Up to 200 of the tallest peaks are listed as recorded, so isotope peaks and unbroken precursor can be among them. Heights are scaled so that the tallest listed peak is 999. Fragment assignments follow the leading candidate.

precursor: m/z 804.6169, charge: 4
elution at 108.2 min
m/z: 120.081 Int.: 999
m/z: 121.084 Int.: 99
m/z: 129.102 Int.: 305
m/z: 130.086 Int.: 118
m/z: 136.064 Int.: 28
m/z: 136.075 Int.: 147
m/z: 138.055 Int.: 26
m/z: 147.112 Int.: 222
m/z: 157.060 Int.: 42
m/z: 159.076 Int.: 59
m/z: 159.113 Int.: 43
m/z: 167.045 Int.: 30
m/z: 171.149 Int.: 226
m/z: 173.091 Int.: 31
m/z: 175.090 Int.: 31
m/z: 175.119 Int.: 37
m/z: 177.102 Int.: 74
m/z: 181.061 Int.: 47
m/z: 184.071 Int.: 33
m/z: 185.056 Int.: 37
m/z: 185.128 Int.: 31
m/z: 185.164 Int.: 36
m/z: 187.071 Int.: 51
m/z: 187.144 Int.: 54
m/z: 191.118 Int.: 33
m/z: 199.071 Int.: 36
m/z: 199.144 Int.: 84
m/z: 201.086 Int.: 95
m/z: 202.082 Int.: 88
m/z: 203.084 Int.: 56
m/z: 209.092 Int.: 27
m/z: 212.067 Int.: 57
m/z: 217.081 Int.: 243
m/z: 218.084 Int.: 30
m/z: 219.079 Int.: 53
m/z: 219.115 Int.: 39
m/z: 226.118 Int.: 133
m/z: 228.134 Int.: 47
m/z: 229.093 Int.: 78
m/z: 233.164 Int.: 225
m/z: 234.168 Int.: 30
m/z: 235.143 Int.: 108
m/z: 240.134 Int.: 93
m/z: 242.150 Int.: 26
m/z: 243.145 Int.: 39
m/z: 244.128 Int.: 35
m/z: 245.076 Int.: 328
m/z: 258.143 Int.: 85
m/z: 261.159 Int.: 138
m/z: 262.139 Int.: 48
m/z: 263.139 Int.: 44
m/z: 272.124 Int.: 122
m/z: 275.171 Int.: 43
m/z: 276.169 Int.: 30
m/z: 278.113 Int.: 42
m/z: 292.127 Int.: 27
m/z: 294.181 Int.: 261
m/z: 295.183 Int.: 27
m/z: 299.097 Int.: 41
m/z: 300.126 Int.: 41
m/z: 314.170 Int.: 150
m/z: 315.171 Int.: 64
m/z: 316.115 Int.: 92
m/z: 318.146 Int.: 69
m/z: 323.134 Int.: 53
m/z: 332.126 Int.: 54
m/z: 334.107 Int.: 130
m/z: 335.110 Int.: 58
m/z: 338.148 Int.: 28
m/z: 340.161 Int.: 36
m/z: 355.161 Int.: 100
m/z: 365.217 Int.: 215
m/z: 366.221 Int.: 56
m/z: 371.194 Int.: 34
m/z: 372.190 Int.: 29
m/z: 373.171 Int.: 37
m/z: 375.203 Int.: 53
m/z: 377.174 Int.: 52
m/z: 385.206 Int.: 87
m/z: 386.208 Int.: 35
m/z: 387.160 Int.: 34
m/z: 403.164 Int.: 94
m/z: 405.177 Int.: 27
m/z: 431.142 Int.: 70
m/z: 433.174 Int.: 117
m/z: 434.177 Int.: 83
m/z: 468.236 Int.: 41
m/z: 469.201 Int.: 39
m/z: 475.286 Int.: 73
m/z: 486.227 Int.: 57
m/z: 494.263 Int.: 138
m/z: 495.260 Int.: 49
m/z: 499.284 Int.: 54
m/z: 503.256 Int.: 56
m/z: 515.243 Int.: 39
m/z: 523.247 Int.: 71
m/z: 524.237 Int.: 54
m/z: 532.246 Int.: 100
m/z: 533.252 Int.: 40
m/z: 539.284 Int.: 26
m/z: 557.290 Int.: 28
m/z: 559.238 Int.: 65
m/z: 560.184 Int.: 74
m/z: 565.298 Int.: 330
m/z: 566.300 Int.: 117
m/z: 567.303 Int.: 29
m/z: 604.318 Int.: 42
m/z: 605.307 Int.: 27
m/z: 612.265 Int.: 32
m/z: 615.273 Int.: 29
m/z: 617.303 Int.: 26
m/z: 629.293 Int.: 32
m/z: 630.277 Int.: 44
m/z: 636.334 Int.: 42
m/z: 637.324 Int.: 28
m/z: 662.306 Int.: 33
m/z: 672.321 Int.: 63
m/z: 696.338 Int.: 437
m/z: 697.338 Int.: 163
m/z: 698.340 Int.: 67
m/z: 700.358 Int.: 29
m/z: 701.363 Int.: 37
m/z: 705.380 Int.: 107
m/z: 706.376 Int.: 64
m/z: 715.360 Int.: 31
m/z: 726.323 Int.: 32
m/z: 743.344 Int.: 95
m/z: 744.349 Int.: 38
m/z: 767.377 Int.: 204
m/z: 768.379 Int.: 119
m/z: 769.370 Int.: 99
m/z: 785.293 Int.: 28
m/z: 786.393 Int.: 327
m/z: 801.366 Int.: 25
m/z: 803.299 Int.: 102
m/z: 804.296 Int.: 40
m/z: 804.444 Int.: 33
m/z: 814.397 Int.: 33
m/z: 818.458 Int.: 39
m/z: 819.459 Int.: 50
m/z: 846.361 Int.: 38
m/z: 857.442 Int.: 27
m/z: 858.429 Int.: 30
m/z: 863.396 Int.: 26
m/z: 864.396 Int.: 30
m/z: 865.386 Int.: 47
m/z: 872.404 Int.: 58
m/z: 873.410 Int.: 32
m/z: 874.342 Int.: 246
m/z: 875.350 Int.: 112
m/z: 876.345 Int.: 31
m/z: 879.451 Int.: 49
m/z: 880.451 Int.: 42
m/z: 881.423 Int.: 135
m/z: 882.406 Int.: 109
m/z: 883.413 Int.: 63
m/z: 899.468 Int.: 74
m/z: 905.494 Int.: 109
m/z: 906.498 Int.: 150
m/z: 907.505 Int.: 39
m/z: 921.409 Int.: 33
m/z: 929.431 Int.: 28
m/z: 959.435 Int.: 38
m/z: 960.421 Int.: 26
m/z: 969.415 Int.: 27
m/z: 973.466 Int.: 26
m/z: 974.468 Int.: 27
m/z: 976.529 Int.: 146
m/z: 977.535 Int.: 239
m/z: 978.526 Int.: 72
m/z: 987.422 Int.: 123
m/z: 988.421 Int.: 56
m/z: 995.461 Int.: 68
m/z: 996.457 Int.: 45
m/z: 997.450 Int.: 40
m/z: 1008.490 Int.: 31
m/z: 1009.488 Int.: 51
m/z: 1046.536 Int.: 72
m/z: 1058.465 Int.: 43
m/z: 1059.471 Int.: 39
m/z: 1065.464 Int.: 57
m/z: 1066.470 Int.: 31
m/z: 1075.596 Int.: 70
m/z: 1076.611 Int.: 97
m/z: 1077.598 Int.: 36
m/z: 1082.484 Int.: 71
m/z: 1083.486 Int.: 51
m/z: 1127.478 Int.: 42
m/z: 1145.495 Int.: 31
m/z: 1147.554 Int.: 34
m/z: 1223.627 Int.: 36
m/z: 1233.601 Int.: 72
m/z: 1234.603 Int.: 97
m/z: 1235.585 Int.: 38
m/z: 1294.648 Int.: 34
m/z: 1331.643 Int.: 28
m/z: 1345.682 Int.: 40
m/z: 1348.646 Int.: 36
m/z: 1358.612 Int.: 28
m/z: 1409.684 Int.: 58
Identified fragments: 147.112 = y1, 294.181 = y2, 365.217 = y3, 494.263 = y4, 565.298 = y5, 696.338 = y6, 767.377 = y7, 881.423 = y8, 995.461 = y9, 1082.484 = y10, 872.404 = y16²⁺, 929.431 = y17²⁺, 245.076 = b2, 316.115 = b3, 431.142 = b4, 560.184 = b5, 874.342 = b8, 987.422 = b9, 1058.465 = b10, 1145.495 = b11, 1358.612 = b13, 865.386 = b16²⁺, 129.102 = y1-H2O, 130.086 = y1-NH3, 276.169 = y2-H2O, 340.161 = y6-NH3²⁺, 864.396 = y8-NH3, 1065.464 = y10-NH3, 785.293 = b7-H2O, 969.415 = b9-H2O, 1127.478 = b11-H2O, 921.409 = b17-NH3²⁺, 217.081 = a2, 959.435 = a9, 159.076 = AS internal, 173.091 = EA-CO internal, 175.090 = AM-CO internal, 184.071 = SN-H2O internal, 185.128 = AI internal, 187.071 = AD internal, 201.086 = EA internal, 202.082 = SN internal, 203.084 = AM internal, 229.093 = NN internal, 240.134 = EK-H2O internal, 243.145 = NK internal, 244.128 = KD internal, 258.143 = EK internal, 272.124 = AEA internal, 292.127 = GFS internal, 332.126 = MAE internal, 355.161 = DEK-H2O internal, 371.194 = DAIA internal, 372.190 = NKE internal, 373.171 = DEK internal, 387.160 = SNNA internal, 403.164 = AMAE internal, 405.177 = EAGF internal, 486.227 = NNKE internal, 120.081 = imm(F), 121.084 = imm(F)+i, 218.084 = a2+i, 295.183 = y2+i, 366.221 = y3+i, 566.300 = y5+i, 567.303 = y5+2i, 697.338 = y6+i, 698.340 = y6+2i, 768.379 = y7+i, 875.350 = b8+i, 876.345 = b8+2i, 988.421 = b9+i, 996.457 = y9+i, 1059.471 = b10+i, 1066.470 = y10-NH3+i, 1083.486 = y10+i
Likeliest peptide: DEADEKDAIASVNNKEEAGFSNNAMAEAFK 99%
Modifications: none; Elemental formula: C134H207N37O53S; Calculated monoisotopic mass: 3214.4361 Da; Error: +0.8 ppm; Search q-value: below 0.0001; Protein: 30S ribosomal protein S1 (rpsA, B4ET27); Location: 523-552; Measured neutral mass: 3214.438 Da; Order not fixed by the main ion series: D1-E2, K6-A8, V12-N13, K15-E16, E17-F20
Further peaks fit a co-eluting peptide: VVDAM[Oxidation]VASITESLQK, 2+, precursor 803.92. Ions: 199.144 = b2, 275.171 = y2, 314.170 = b3, 385.206 = b4, 475.286 = y4, 532.246 = b5, 705.380 = y6, 818.458 = y7, 905.494 = y8, 976.529 = y9, 1075.596 = y10

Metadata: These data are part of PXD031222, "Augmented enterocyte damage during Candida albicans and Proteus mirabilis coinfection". Species listed for the study: Candida albicans and Proteus mirabilis HI4320. Conditions of this sample: strain: HI4320; medium: KBM cell culture medium; treatment: none (unconditioned medium); time: 5 h. Digestion: trypsin. The mass spectrometer was Q Exactive HF.